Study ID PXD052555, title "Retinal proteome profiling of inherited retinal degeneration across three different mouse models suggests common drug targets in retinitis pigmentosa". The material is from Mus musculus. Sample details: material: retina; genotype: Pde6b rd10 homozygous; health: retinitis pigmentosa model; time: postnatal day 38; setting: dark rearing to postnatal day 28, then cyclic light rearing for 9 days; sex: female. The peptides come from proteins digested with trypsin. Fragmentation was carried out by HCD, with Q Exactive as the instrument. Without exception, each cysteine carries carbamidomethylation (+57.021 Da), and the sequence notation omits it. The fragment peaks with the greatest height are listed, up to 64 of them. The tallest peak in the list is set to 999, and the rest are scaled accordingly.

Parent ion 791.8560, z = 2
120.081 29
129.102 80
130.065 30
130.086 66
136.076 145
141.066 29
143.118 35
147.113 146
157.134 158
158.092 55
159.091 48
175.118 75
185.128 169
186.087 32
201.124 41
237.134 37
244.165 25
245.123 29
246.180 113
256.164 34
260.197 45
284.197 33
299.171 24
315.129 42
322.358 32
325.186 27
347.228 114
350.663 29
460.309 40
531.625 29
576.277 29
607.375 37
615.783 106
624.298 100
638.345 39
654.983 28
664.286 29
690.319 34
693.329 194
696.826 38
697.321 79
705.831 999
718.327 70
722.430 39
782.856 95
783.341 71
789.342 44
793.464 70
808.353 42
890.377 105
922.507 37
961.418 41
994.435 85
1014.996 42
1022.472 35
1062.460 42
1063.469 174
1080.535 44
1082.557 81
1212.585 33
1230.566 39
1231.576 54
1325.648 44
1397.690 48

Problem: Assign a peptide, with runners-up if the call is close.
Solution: GDYPRWDAWSSSR - high

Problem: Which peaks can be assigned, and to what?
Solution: y11^2 at 705.831 | y6 at 693.329 | Y immonium at 136.076 | y10-17^2 at 615.783 | b7 at 890.377 | y10^2 at 624.298 | parent-18^2 at 782.856 | y8 at 994.435 | y11-17^2 at 697.321 | y1 at 175.118 | parent-17^2 at 783.341 | y1-17 at 158.092 | y10-17 M+1 at 1231.576 | W immonium at 159.091 | y7 at 808.353 | b8 at 961.418 | y10-17 at 1230.566 | y11-18^2 at 696.826 | y2-17 at 245.123